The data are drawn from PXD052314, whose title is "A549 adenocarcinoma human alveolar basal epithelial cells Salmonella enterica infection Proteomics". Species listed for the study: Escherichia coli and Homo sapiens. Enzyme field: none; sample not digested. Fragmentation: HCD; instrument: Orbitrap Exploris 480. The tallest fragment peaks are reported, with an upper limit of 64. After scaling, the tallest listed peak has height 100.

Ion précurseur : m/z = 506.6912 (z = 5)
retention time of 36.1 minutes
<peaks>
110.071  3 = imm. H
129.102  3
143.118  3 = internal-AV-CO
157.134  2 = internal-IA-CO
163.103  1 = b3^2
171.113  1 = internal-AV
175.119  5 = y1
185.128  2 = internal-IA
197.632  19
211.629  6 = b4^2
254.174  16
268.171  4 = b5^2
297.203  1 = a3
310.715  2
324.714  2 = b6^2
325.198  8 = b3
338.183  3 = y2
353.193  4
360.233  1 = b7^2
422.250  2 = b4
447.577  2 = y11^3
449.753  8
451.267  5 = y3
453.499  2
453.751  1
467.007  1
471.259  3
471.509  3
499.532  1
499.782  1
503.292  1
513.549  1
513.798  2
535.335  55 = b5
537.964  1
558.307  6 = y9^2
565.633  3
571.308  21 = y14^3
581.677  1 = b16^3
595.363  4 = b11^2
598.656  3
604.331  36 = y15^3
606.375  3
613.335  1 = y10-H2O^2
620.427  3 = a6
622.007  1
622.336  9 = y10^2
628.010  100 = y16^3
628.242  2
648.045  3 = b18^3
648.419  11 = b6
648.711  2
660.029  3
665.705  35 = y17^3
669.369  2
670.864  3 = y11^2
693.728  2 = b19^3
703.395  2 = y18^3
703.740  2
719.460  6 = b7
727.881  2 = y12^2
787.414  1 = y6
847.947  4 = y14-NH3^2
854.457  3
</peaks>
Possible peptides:
#1 PRAPIIAVTRNPQTARQAHLYR	99%
Calculated mass: 2528.4200 Da; Precursor mass error: -0.2 ppm; Explained intensity: 80%; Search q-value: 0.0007; Observed mass: 2528.420 Da; Order not fixed by the main ion series: P1-A3, T9-R10, T14-R16, Q17-A18